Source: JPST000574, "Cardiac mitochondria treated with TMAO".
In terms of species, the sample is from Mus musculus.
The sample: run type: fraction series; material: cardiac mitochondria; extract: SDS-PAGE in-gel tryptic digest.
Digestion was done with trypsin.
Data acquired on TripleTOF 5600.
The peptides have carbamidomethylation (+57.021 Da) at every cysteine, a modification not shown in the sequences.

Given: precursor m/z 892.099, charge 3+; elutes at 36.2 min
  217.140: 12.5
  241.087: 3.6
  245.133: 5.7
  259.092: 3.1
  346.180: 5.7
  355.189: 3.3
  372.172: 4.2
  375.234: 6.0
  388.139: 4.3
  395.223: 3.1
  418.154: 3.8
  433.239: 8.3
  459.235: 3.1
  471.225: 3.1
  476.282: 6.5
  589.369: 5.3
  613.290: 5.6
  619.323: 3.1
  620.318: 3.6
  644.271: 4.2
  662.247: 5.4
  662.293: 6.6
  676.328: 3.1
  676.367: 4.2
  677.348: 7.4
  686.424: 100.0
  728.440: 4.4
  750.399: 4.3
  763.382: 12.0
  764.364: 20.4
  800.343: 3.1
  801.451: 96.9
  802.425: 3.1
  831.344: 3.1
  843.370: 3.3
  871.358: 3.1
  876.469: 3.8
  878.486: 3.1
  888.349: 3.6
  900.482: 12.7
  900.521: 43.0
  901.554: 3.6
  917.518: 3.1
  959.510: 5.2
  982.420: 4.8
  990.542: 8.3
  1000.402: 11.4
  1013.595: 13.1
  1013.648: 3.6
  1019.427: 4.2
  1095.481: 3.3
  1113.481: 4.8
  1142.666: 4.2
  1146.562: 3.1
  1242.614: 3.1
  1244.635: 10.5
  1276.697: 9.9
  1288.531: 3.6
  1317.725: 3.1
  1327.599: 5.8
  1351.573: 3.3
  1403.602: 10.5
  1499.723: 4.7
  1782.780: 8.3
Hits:
  MLTGSGDPKEEEEEELVDPLTTVR: fairly high
Theoretical neutral mass: 2673.2691 Da | Bond coverage: 11 of 23 | Precursor neutral mass: 2673.275 Da | Order not fixed by the main ion series: M1-L2, G4-D7, P8-E13, T22-R24
Assignments: 375.234 [y3], 476.282 [y4], 589.369 [y5], 686.424 [y6], 801.451 [y7], 900.521 [y8], 1013.595 [y9], 245.133 [b2], 346.180 [b3], 662.293 [b7], 1403.602 [b13], 831.344 [b15 2+], 644.271 [b7-H2O], 217.140 [a2], 259.092 [internal-EE], 388.139 [internal-EEE]